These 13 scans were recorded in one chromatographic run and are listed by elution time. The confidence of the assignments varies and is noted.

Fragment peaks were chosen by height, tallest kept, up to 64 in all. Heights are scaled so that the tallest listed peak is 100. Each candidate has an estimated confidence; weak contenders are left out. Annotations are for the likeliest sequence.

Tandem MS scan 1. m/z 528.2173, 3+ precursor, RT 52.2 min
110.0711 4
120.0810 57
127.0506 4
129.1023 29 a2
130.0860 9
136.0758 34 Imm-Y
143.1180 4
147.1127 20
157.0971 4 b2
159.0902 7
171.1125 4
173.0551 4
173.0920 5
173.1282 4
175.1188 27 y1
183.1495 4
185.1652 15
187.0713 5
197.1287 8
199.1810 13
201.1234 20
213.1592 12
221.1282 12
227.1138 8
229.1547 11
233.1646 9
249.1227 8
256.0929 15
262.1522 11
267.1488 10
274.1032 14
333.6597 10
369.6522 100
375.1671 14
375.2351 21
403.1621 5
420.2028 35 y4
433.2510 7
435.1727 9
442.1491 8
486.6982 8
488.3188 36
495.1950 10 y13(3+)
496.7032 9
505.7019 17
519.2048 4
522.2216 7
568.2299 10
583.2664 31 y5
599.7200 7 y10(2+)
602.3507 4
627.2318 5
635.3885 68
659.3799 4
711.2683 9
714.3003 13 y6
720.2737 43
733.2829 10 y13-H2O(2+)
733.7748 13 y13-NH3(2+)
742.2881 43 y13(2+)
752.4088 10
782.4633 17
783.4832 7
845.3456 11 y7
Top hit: VGEVTVDMMYGGMR and a calcium ion in place of two protons (+37.947 Da), position not fixed by the fragments
Match confidence: 90%

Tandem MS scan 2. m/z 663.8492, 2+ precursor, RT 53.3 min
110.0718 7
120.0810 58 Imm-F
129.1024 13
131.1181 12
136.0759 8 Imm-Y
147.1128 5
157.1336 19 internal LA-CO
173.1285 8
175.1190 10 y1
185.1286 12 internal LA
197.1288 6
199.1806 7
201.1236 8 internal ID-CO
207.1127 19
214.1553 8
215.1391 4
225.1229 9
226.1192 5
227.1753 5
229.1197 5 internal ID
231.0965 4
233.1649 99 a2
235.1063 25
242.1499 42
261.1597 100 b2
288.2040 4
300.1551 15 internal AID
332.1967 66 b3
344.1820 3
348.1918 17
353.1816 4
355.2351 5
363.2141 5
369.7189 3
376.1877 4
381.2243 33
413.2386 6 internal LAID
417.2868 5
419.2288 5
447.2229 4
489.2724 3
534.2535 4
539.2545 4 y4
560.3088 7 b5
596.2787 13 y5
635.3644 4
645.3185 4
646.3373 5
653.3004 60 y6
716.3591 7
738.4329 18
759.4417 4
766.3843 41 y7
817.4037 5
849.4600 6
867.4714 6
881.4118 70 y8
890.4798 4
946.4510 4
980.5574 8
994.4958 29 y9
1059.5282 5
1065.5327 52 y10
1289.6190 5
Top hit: FLAIDLGGSNYR isolated at M+1
Match confidence: 99%

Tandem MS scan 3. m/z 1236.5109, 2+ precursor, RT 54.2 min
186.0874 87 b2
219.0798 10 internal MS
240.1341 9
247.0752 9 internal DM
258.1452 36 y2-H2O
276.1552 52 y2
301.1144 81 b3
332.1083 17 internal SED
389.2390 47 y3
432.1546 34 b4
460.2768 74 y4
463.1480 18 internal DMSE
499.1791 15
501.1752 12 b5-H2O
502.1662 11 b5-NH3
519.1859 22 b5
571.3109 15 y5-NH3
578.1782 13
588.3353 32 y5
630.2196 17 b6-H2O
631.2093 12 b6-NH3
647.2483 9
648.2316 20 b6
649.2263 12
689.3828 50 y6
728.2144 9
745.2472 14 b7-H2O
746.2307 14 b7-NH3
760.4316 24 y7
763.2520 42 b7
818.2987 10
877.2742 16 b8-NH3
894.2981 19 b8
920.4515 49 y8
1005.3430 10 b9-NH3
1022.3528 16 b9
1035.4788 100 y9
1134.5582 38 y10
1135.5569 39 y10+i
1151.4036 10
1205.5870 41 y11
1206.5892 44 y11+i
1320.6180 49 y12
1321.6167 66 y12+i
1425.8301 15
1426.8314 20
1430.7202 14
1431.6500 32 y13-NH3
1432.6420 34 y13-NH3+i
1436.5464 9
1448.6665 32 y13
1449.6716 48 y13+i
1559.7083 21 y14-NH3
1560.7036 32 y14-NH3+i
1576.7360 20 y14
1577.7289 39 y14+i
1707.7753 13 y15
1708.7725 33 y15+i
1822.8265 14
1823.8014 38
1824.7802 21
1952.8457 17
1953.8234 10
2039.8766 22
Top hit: NADMSEDMQQDAVDC(+57.02)ATQAIEK isolated at M+2
Match confidence: 70%
Lower-ranked matches: NADMSEDMQQ(+0.98)DAVDC(+57.02)ATQAIEK isolated at M+1 (25%)
A deamidated peptide is hard to tell from a heavier isotope of the unmodified one.

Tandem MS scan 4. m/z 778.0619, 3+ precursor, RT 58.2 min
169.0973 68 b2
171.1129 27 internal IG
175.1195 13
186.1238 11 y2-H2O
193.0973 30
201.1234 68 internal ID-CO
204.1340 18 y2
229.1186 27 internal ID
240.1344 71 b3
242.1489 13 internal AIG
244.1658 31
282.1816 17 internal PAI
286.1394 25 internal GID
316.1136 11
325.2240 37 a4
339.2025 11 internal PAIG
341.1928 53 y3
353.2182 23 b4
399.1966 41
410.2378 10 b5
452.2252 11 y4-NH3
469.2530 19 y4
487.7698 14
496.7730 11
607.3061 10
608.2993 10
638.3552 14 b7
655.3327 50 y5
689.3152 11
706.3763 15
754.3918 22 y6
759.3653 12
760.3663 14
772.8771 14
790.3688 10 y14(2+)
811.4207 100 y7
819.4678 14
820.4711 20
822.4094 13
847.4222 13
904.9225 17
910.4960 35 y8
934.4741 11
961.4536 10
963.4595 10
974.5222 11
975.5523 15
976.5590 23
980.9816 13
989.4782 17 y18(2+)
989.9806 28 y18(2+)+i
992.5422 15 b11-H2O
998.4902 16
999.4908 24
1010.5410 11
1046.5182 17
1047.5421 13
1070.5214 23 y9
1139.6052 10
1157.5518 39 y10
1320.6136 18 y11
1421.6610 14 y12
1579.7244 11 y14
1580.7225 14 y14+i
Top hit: APAIGIDLGTTYSC(+57.02)VGVWQHGK isolated at M+2
Match confidence: 99%

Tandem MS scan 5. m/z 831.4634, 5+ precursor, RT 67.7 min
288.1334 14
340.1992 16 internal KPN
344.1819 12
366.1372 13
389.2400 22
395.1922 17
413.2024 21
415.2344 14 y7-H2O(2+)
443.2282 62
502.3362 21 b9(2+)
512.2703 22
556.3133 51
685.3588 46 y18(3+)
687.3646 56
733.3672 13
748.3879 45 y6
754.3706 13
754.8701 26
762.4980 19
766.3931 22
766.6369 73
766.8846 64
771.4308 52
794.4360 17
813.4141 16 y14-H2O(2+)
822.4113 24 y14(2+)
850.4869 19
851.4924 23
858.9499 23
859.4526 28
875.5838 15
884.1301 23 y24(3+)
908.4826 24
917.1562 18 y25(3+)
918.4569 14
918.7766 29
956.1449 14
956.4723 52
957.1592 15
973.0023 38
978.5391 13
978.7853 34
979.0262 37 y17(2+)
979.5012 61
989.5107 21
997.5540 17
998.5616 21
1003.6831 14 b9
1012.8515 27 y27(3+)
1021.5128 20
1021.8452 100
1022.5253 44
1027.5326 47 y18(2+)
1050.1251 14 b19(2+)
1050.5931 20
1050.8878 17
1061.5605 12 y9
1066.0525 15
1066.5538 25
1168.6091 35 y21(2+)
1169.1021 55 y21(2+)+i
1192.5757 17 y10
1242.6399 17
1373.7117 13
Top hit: IKPNKPIVIITWVGKEPNAPSILLNSHMDVVPVFEEK isolated at M+1
Match confidence: 85%

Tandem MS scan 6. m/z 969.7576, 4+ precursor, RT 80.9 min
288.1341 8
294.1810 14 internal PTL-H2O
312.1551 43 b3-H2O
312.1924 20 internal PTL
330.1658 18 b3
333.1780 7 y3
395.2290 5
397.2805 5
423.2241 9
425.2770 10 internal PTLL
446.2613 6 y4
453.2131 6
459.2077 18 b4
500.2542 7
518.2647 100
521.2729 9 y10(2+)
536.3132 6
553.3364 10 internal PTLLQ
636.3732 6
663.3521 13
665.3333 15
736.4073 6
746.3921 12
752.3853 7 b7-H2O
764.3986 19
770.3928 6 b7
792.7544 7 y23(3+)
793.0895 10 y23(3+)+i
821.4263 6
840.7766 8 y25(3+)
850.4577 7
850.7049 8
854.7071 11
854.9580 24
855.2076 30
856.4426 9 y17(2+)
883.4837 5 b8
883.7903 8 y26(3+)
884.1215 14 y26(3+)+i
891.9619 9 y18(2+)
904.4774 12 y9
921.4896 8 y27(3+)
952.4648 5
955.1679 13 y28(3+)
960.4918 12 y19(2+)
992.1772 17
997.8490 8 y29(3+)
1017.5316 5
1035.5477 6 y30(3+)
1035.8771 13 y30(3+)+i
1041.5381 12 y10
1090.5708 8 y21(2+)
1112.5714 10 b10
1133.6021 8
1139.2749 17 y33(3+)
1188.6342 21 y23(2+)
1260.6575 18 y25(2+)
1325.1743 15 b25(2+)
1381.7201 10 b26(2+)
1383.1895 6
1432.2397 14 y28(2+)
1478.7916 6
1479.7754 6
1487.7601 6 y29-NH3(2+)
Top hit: DTIEPTLLQTLEGSPVFLHAGPFANIAHGSNSIIADK isolated at M+2
Match confidence: 98%

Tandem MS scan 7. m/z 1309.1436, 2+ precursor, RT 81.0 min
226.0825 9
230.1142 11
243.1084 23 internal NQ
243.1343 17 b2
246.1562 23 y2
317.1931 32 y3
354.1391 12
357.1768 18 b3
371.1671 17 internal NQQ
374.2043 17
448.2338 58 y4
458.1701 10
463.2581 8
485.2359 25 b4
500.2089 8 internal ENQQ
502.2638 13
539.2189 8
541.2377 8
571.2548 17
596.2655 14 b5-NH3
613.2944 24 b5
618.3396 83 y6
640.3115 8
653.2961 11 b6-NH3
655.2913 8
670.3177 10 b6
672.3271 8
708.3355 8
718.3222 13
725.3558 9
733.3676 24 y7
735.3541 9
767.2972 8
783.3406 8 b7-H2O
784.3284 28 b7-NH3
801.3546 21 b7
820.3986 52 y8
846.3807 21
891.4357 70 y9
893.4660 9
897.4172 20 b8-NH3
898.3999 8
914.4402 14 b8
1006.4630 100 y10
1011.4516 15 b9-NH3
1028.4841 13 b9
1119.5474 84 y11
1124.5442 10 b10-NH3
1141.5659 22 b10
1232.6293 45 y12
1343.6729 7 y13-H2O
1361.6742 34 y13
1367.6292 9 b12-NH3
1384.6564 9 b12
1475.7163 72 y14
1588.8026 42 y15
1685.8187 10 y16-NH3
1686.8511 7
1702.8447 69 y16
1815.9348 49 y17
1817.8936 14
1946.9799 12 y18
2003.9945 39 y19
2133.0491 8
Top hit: IENQQGMLNLNEIIDASDGIMAAR isolated at M+1
Match confidence: 99%

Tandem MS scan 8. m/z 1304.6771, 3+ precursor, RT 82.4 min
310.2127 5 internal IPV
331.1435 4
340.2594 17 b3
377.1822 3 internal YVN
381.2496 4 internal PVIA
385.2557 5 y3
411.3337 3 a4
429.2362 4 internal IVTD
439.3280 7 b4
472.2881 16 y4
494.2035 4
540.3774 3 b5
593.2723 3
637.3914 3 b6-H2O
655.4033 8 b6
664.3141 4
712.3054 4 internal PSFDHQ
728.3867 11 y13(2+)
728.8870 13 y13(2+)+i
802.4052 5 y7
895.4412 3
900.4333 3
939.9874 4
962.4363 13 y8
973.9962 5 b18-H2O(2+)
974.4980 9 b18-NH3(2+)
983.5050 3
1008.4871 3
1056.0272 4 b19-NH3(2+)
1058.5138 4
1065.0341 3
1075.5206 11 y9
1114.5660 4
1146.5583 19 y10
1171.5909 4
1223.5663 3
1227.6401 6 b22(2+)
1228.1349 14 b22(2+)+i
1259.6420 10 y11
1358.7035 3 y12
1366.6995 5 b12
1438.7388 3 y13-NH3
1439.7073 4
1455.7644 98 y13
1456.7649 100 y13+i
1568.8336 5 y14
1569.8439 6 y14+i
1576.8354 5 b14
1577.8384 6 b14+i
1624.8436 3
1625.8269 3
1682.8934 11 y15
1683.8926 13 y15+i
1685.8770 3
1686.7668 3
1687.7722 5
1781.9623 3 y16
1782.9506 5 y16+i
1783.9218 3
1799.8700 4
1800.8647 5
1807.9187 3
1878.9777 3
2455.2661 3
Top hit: LLIVTDPSFDHQPITEASYVNIPVIALC(+57.02)NTDSPLR isolated at M+3
Match confidence: 50%
Lower-ranked matches: LLIVTDPSFDHQ(+0.98)PITEASYVNIPVIALC(+57.02)NTDSPLR isolated at M+2 (35%); LLIVTDPSFDHQPITEASYVN(+0.98)IPVIALC(+57.02)NTDSPLR isolated at M+2 (10%)
A deamidated peptide is hard to tell from a heavier isotope of the unmodified one.

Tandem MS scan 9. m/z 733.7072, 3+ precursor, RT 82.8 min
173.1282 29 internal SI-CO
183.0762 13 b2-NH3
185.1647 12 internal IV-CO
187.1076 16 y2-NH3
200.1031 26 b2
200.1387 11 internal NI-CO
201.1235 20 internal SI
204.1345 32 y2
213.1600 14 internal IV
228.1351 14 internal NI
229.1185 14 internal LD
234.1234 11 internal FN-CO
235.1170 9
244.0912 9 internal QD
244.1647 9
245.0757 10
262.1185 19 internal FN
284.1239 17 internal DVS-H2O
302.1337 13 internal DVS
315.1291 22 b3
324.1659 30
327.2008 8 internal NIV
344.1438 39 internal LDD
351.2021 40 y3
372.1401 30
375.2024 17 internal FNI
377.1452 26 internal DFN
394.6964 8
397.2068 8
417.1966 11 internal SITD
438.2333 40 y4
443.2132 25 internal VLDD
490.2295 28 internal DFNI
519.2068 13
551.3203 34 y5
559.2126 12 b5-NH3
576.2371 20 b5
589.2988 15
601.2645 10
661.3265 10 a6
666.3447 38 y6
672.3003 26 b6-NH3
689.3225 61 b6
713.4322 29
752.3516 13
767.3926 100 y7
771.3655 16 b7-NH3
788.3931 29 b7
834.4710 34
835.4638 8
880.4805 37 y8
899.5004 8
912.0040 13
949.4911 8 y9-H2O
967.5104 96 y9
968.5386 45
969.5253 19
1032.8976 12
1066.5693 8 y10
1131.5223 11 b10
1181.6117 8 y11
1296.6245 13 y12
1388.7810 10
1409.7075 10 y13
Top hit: AQDFNIVLDDVSITDLSFGK isolated at M+2
Match confidence: 99%

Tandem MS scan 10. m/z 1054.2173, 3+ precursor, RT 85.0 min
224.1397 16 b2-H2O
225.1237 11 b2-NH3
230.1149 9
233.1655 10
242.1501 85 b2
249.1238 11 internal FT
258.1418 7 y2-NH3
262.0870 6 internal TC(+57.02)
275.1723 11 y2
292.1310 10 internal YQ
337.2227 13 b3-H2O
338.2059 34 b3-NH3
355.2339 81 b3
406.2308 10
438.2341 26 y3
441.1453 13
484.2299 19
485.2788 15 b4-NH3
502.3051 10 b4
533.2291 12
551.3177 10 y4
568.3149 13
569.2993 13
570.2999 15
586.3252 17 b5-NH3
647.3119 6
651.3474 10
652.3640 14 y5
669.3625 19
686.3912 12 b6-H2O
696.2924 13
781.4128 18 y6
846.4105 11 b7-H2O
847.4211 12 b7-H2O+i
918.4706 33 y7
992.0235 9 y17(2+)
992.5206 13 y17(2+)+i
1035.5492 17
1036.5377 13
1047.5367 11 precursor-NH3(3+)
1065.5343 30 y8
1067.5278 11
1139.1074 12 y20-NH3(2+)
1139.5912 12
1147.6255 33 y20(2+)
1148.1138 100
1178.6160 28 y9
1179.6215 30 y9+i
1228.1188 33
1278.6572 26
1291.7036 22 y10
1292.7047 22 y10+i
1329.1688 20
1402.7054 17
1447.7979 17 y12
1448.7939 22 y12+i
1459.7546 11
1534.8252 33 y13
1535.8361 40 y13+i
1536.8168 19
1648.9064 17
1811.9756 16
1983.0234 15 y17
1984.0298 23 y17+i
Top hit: QLLFTTC(+57.02)PTLGDYISGVILFHETLYQK isolated at M+3
Match confidence: 99%

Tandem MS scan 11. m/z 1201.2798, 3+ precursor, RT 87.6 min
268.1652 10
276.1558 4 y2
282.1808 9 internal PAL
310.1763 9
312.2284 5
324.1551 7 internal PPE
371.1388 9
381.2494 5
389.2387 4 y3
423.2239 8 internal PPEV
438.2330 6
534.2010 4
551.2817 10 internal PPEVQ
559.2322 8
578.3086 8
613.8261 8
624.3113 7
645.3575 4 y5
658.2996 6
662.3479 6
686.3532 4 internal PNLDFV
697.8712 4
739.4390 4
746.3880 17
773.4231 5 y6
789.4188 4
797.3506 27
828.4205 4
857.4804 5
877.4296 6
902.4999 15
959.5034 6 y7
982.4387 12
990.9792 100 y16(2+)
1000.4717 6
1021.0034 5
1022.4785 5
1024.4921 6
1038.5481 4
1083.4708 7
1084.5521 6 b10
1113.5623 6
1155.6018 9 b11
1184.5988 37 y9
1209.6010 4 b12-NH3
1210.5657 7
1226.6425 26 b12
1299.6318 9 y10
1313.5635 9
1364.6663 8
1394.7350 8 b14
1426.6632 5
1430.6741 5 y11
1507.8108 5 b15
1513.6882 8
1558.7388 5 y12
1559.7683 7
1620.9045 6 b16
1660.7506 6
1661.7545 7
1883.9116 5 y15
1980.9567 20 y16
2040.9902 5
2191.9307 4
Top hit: LIGDPNLDFVAAPALLPPEVQMDPQWQQQIEK isolated at M+1
Match confidence: 90%

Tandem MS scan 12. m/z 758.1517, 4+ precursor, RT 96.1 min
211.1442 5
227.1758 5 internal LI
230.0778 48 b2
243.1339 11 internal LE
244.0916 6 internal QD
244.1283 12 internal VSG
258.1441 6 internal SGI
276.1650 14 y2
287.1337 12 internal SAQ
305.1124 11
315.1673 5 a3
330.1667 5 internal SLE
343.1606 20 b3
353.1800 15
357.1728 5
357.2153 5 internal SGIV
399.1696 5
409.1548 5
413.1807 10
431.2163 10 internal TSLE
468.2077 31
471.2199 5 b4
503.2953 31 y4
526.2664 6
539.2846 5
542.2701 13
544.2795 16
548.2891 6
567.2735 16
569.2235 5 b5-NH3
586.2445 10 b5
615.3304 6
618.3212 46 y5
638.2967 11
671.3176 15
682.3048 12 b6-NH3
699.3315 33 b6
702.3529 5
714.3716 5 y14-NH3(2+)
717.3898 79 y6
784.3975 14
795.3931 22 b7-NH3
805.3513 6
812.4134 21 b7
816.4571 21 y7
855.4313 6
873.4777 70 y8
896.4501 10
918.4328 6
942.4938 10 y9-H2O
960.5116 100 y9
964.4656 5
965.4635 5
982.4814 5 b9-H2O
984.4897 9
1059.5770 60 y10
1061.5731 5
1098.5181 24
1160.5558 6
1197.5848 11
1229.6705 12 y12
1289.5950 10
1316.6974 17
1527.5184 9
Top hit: DNLQDLITSLEAISAQSGIVSGVVDNLTR isolated at M+1
Match confidence: 98%

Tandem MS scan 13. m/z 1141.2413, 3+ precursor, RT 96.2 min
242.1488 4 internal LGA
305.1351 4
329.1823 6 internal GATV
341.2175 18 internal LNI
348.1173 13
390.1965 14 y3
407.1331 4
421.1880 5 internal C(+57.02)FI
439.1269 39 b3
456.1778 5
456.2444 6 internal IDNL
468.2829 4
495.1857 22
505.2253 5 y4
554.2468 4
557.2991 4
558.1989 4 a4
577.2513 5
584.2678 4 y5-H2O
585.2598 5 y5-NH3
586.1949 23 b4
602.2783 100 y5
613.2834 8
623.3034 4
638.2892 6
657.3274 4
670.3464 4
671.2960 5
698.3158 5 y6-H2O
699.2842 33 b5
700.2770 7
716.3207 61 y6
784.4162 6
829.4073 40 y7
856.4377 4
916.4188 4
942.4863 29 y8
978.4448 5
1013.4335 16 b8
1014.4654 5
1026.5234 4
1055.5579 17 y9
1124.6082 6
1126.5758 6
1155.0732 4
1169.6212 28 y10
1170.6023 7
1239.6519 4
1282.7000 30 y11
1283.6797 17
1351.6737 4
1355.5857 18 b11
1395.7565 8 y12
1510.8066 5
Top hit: DYC(+57.02)FISNIDNLGATVDLNILNLLLNPDNEK isolated at M+1
Match confidence: 60%
Lower-ranked matches: DYC(+57.02)FISNIDNLGATVDLN(+0.98)ILNLLLNPDNEK (20%); DYC(+57.02)FISNIDNLGATVDLNILN(+0.98)LLLNPDNEK (10%)
A deamidated peptide is hard to tell from a heavier isotope of the unmodified one.

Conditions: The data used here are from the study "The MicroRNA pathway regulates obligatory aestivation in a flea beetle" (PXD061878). The sample was sourced from Psylliodes chrysocephalus. Whole bodies of four females pooled, urea/thiourea extraction, chloroform/methanol precipitation, trypsin digestion in RapiGest, C18 StageTip cleanup; nano-LC reversed phase on Q Exactive HF, data-dependent top-10 HCD, label-free quantification in MaxQuant. Experimental condition: material: whole body, adult females (pool of 4). Peptides were generated by digestion with trypsin. The spectra were recorded with HCD fragmentation.